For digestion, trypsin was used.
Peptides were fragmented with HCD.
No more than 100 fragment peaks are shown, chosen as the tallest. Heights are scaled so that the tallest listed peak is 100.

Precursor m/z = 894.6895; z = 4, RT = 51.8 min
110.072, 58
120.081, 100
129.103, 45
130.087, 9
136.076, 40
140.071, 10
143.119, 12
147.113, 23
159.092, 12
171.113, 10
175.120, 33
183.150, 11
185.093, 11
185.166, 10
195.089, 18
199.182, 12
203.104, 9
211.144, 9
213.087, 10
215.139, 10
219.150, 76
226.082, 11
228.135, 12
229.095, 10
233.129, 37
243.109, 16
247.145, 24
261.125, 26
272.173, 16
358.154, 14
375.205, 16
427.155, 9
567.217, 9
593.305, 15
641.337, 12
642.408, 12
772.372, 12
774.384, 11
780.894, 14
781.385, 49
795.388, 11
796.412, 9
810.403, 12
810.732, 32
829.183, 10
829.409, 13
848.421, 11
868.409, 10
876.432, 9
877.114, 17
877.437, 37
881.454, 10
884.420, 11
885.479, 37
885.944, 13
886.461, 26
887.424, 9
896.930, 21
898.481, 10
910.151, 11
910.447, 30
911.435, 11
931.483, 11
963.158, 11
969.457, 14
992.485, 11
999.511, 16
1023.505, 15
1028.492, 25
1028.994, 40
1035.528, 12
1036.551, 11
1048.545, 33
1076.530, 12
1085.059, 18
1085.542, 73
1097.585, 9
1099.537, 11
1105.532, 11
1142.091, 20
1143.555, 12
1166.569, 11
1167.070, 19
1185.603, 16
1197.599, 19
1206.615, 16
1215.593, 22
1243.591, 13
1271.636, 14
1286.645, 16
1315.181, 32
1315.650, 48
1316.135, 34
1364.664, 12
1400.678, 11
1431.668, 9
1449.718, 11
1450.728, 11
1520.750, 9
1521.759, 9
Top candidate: FVQNNSSAVSMQIGDHVQLAYTHYNESAVLPR (confident, 99%)
Modifications: none
Formula: C156H239N45O50S
Calculated mass: 3574.7263 Da
Precursor mass error: +0.7 ppm
Intensity explained: 41%
Bond coverage: 18 of 31
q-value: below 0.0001
Residues whose order the peaks leave open: N4-A8, M11-Q12, G14-D15, H16-V17, Q18-L19, N25-L30
Peak assignments:
110.072 → imm(H)
120.081 → imm(F)
136.076 → imm(Y)
175.120 → y(1)
219.150 → a(2)
247.145 → b(2)
272.173 → y(2)
375.205 → b(3)
593.305 → y(10) 2+
877.114 → y(23) 3+
881.454 → y(15) 2+
885.479 → y(8)
999.511 → y(17) 2+
1028.492 → b(19) 2+
1028.994 → b(19) 2+ isotope
1048.545 → y(9)
1076.530 → y(19)-H2O 2+
1085.542 → y(19) 2+
1142.091 → y(20) 2+
1143.555 → y(31) 3+
1185.603 → y(10)
1197.599 → y(21)-NH3 2+
1271.636 → y(22) 2+
1286.645 → y(11)
1364.664 → y(24) 2+
1449.718 → y(12)
1450.728 → y(12) isotope
1520.750 → y(13)
1521.759 → y(13) isotope
Another precursor seems to contribute: LDESTGYIDYDQLEK (2+), giving y(1) 147.113, y(6) 795.388, y(8) 1023.505, y(10) 1243.591, y(12) 1431.668